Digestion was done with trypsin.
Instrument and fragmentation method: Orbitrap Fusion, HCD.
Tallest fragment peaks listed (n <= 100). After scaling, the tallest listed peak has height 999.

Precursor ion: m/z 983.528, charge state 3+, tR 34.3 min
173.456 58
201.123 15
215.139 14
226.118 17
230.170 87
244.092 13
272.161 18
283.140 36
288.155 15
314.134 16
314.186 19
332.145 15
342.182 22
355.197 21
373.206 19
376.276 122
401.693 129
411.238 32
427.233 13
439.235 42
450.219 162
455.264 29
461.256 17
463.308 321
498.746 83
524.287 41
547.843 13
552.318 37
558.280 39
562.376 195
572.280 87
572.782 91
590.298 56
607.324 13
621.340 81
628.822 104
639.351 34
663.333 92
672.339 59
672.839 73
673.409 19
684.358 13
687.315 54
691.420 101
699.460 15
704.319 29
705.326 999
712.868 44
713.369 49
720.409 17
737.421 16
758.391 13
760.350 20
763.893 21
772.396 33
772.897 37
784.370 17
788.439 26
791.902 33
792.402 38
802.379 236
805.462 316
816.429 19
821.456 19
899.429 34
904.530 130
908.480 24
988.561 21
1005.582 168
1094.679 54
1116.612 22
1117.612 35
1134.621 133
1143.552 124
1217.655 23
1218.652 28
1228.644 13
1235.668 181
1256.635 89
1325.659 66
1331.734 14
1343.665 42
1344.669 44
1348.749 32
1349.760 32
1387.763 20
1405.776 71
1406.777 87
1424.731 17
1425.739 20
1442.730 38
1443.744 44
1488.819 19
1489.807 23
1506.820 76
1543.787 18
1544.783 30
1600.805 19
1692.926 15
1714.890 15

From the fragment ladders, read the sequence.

With m/z 983.528 and charge 3+, the precursor has a neutral mass of 2947.562 Da.

y series read C-terminus first; origin at water plus a proton (19.018):
y1 376.276: +357.258 = K(+229.16)
y2 463.308: +87.032 = S
y3 562.376: +99.068 = V
y4 691.420: +129.044 = E
y5 805.462: +114.042 = N
y6 904.530: +99.068 = V
y7 1005.582: +101.052 = T
y8 1134.621: +129.039 = E
y9 1235.668: +101.047 = T
y10 1348.749: +113.081 = L/I
y11 1405.776: +57.027 = G
y12 1506.820: +101.044 = T
y14 1692.926: +186.106 = possibly S + V
Delta mass, final y ion to intact peptide (MH+): 1255.64 = a stretch of undetermined residues

b ladder from the N-terminus, baseline proton = 1.007:
b ion 461.256: +460.249 = possibly A + C(+57.02), after taking off the terminal +229.16
b ion 590.298: +129.042 = E
b ion 705.326: +115.028 = D
b ion 802.379: +97.053 = P
b ion 899.429: +97.050 = P
b ion 1143.552: +244.123 = possibly F + P, or L/I + M
b ion 1256.635: +113.083 = L/I
b ion 1343.665: +87.030 = S
b ion 1442.730: +99.065 = V
b ion 1543.787: +101.057 = T
b ion 1600.805: +57.018 = G

What the steps support is [gap 460.249]EDPP[gap 244.123]LSVTGLTETVNEVSK[TMT6plex]; they leave the rest open. Any L could be I.

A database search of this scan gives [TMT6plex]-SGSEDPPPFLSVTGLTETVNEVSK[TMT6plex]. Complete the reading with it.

460.249 = [TMT6plex]-SGS (calculated 460.248)
244.123 = PF (calculated 244.121)
The whole peptide comes to 2947.543 Da, against 2947.562 measured.

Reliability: fairly confident
Peaks accounted for: y1 (376.276), y2 (463.308), y3 (562.376), y4 (691.420), y5 (805.462), y6 (904.530), y7 (1005.582), y8 (1134.621), y9 (1235.668), y10 (1348.749), y11 (1405.776), y12 (1506.820), y14 (1692.926), b3 (461.256), b4 (590.298), b5 (705.326), b6 (802.379), b7 (899.429), b9 (1143.552), b10 (1256.635), b11 (1343.665), b12 (1442.730), b13 (1543.787), b14 (1600.805), y4-H2O (673.409), y5-NH3 (788.439), y8-H2O (1116.612), y9-H2O (1217.655), y9-NH3 (1218.652), y10-NH3 (1331.734), y11-H2O (1387.763), y12-H2O (1488.819), y12-NH3 (1489.807), b5-H2O (687.315), b6-H2O (784.370), b11-H2O (1325.659), b12-H2O (1424.731), a10 (1228.644), int. LS (201.123), int. LT (215.139), int. NE (244.092), int. TGL (272.161), int. SVT (288.155), int. TET-H2O (314.134), int. TET (332.145), int. PPF (342.182), int. TGLT (373.206), int. PPPF (439.235), int. PPFL (455.264), int. PPPFL (552.318), int. PPPFLS (639.351), tag ion (230.170), b11+i (1344.669), y10+i (1349.760), y11+i (1406.777), b12-H2O+i (1425.739), b12+i (1443.744), b13+i (1544.783)